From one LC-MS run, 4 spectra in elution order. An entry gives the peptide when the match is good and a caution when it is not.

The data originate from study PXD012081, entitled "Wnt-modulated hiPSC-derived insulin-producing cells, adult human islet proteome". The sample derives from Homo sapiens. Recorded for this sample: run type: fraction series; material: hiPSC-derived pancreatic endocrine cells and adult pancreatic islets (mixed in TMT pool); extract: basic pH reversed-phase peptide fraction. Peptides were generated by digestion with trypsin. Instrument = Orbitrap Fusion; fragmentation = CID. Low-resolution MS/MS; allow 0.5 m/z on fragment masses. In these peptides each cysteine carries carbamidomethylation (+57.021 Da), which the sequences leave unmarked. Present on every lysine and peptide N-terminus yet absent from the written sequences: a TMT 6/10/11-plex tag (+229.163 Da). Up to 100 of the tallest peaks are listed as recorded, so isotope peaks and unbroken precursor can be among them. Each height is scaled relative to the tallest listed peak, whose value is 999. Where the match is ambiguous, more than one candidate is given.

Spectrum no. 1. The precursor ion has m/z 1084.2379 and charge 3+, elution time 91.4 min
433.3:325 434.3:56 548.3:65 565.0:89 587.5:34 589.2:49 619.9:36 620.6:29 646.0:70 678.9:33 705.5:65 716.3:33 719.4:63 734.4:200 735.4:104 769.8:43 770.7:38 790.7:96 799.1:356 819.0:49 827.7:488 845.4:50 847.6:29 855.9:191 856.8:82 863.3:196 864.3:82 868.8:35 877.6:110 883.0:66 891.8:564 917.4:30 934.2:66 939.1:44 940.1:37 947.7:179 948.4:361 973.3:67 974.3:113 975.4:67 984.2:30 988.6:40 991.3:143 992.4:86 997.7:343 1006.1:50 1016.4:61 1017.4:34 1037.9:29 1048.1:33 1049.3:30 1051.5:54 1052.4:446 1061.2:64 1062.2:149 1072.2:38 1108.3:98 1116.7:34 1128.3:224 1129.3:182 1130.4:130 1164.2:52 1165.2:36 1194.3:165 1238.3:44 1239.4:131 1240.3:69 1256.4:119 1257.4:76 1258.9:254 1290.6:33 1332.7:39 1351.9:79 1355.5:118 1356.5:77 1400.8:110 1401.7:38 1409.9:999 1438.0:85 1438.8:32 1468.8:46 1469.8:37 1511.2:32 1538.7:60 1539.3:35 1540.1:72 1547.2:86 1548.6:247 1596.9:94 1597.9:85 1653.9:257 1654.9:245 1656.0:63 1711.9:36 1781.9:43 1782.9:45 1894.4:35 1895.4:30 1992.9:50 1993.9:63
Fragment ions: 433.3 (y2) | 548.3 (y3) | 734.4 (y4) | 863.3 (y5) | 991.3 (y6) | 1128.3 (y7) | 565.0 (y7^2) | 678.9 (y9^2) | 799.1 (y12^2) | 1037.9 (y16^2) | 1332.7 (y21^2) | 587.5 (b1) | 917.4 (b4) | 1290.6 (b7) | 646.0 (b7^2) | 719.4 (b8^2) | 1538.7 (b9) | 1653.9 (b10) | 827.7 (b10^2) | 855.9 (b11^2) | 1781.9 (b12) | 891.8 (b12^2) | 948.4 (b13^2) | 997.7 (b14^2) | 1062.2 (b15^2) | 1194.3 (b17^2) | 1258.9 (b18^2) | 1409.9 (b20^2) | 716.3 (y4-H2O) | 845.4 (y5-H2O) | 974.3 (y6-NH3) | 1400.8 (b20-H2O^2) | 1438.0 (b21^2 or b8) | 434.3 (y2 iso1) | 735.4 (y4 iso1) | 864.3 (y5 iso1) | 975.4 (y6-NH3 iso1) | 992.4 (y6 iso1) | 1129.3 (y7 iso1) | 1654.9 (b10 iso1) | 1782.9 (b12 iso1)
Best candidate: KTQTVCNFTDGALVQ[+0.9840]HQEWDGK
Conf.: 0.55
Other contenders: KTQTVCNFTDGALVQHQ[+0.9840]EWDGK 0.25; KTQTVCNFTDGALVQHQEWDGK picked at isotope +1 0.10

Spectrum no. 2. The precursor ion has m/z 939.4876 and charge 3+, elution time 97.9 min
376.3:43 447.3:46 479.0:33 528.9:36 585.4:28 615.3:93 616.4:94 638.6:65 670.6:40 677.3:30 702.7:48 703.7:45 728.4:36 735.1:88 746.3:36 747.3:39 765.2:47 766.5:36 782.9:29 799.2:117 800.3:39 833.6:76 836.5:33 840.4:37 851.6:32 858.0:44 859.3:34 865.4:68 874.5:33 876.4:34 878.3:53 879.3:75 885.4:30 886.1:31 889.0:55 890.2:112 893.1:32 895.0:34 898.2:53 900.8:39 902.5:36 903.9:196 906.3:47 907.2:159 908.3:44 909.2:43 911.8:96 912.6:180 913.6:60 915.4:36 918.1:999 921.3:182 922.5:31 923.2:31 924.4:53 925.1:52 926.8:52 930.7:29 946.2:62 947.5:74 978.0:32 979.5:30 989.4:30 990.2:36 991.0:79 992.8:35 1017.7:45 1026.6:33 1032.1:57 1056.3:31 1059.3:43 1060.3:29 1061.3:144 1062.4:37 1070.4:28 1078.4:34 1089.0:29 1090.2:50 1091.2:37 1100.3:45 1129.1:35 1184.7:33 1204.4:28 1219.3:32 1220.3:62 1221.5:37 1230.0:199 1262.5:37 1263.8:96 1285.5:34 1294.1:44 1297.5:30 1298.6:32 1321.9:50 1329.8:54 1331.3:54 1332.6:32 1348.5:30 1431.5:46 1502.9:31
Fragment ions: 746.3 (y6) | 735.1 (b8^2) | 799.2 (b9^2)
Best candidate: KLSNM[+15.9949]YQEQCISLEEELAR picked at isotope +1
Conf.: 0.60

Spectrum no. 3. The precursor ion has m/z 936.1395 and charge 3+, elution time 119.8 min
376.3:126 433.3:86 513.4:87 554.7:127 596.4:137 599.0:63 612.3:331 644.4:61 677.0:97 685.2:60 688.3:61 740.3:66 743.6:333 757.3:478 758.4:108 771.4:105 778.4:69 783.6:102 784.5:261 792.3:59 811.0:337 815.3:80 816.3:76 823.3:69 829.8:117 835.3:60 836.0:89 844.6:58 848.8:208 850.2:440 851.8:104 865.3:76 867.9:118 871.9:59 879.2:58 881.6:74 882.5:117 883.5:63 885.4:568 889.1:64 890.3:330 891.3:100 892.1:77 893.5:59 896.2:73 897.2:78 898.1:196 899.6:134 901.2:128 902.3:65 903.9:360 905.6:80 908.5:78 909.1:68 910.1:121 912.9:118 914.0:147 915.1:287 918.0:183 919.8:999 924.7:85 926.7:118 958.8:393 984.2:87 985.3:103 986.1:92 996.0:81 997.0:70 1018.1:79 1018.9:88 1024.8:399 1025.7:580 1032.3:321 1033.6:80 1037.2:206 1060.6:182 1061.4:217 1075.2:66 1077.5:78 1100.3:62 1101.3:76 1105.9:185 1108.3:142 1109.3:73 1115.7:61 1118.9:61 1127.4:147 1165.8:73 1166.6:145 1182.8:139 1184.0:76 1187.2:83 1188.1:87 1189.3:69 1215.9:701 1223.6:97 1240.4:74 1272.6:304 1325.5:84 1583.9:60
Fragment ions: none
Best candidate: no peptide assigned

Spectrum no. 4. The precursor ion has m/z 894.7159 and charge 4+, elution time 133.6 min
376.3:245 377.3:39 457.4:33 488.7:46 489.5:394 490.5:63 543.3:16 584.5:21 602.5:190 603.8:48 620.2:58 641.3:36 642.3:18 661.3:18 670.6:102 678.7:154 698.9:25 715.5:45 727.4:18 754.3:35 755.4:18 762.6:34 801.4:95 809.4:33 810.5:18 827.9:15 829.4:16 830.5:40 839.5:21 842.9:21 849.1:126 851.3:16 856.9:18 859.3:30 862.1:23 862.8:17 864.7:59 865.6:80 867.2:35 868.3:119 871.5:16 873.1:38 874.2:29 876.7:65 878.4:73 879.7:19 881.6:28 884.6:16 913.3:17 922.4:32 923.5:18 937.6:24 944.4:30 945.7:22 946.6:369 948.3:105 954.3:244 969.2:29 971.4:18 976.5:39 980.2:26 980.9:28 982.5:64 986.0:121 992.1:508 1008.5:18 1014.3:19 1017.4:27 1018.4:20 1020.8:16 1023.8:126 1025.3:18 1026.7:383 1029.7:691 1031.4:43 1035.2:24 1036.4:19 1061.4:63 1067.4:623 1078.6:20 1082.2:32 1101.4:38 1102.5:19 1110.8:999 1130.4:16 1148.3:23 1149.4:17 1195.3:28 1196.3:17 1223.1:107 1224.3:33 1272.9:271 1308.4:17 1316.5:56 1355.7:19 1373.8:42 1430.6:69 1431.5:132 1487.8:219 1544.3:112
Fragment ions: 376.3 (y1) | 489.5 (y2) | 602.5 (y3) | 715.5 (y4) | 830.5 (y5) | 678.7 (y10^2) | 762.6 (y12^2) | 457.4 (b6^2) | 670.6 (b11^2) | 801.4 (b14^2) | 946.6 (b17^2) | 1026.7 (b18^2) | 1110.8 (b20^2) | 1223.1 (b22^2) | 1272.9 (b23^2) | 1430.6 (b26^2) | 377.3 (y1 iso1) | 490.5 (y2 iso1)
Best candidate: RLLEGDGGPNTGGM[+15.9949]GAYCPAPQVSNDLLLK picked at isotope +1
Conf.: 0.95